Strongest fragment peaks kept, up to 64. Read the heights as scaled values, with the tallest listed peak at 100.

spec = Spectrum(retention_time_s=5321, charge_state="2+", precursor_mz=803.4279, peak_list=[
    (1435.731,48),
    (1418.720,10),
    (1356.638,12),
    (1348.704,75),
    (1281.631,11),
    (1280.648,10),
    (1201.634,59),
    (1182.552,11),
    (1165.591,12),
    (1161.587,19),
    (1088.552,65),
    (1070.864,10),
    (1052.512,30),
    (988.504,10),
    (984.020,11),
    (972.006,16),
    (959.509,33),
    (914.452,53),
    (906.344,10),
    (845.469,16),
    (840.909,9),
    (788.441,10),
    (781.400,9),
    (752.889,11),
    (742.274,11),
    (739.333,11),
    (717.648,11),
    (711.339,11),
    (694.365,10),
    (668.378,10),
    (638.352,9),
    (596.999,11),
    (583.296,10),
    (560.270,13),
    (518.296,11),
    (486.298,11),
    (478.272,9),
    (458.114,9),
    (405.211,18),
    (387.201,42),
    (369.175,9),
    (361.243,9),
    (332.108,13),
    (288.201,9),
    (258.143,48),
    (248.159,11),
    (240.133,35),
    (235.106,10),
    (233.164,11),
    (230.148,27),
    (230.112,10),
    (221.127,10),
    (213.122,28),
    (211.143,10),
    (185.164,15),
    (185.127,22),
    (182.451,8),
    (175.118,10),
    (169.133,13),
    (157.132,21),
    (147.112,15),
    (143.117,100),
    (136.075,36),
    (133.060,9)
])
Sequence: (+57.02)-ISFLENNLEQLTK, probability 80%
Annotation:
147.112: y1
248.159: y2
361.243: y3
845.469: y7
959.509: y8
1088.552: y9
1201.634: y10
1348.704: y11
1435.731: y12
258.143: b2
405.211: b3
518.296: b4
988.504: b8
1418.720: y12-NH3
240.133: b2-H2O
387.201: b3-H2O
143.117: a1
230.148: a2
235.106: SF internal

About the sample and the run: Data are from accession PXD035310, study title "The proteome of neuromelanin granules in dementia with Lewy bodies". This sample is of Homo sapiens origin. Enzyme: trypsin. Instrument used: Orbitrap Fusion Lumos. Fragmentation used: HCD.